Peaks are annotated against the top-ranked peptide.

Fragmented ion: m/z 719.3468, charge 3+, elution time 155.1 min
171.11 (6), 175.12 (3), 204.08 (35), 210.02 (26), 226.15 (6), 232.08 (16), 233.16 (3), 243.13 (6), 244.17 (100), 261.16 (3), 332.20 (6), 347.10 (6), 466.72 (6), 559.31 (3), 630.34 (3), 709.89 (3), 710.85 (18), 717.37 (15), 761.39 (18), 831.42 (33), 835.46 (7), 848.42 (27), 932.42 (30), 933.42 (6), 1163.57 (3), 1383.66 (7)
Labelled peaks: y2 +PK 244.17 | y5 +TVD 559.31 | y6 +A 630.34 | y7 +S 717.37 | y8 +N 831.42 | b2 +C[Carbamidomethyl]A 232.08 | b3 +D 347.10 | y2-H2O 226.15 | a2 204.08
Possible sequences:
- C[Carbamidomethyl]ADEFKVFTNINSATVDPK: 0.90
PTMs: carbamidomethylation on C1
Bonds covered: 7 of 18
From protein: dCTP deaminase (dcd, Q88NV4)
Residues: 49-67
Protein's organism: Pseudomonas putida

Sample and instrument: Sampled organism(s): Pseudomonas putida KT2440. The digestion used trypsin. Tandem mass spectra were obtained on LTQ Orbitrap XL.